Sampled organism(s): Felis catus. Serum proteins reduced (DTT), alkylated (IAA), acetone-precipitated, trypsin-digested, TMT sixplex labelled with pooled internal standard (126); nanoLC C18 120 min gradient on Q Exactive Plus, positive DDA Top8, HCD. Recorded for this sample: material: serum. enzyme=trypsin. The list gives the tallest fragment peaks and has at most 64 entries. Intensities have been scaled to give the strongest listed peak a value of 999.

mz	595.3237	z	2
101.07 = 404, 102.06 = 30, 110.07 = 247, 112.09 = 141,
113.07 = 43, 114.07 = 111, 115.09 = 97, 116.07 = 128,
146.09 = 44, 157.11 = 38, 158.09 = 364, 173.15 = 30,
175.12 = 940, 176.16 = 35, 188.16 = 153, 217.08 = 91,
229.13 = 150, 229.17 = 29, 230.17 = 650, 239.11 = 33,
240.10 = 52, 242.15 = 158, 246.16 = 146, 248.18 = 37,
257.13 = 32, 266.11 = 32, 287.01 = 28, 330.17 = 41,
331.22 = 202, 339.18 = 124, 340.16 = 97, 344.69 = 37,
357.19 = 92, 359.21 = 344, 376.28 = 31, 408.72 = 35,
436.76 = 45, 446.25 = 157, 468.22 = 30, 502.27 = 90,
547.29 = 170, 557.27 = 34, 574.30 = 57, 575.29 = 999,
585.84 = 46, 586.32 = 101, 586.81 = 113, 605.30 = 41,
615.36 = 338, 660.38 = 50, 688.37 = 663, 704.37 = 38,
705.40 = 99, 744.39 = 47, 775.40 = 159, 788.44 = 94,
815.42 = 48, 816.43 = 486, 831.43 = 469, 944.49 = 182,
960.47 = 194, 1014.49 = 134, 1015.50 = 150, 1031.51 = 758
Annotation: y1 +R 175.12, y2 +A 246.16, y4 +QQ 502.27, y5 +L 615.36, y7 +SE 831.43, b1 +[TMT6plex]-E 359.21, b2 +S 446.25, b3 +E 575.29, b4 +L 688.37, b5 +Q 816.43, b6 +Q 944.49, y1-H2O 157.11, y1-NH3 158.09, y2-NH3 229.13, y3-NH3 357.19, b3-H2O 557.27, a1 331.22, a3 547.29, a4 660.38, a5 788.44, p-H2O²⁺ 586.32, p-NH3²⁺ 586.81, SE internal 217.08, LQ internal 242.15, QQ internal 257.13, SEL internal 330.17, imm. Q 101.07, imm. E 102.06, imm. R-NH3 112.09, intact tag 230.17
Peptide call: [TMT6plex]-ESELQQAR
How sure: confident
Other contenders: n/a
Modifications: a TMT 6/10/11-plex tag on the N-terminus | Formula: C46[13C]4H85N14[15N]O18 | Error: +2.3 ppm | Intensity explained: 70% | Backbone bonds with an ion: 7 of 7 | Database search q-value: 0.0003 | Source protein: Ig-like domain-containing protein (AZGP1, A0ABI7WDX1) | Residues: 86-93 | Protein's organism: Felis catus | Precursor neutral mass: 1188.633 Da | Order not shown by the fragments: none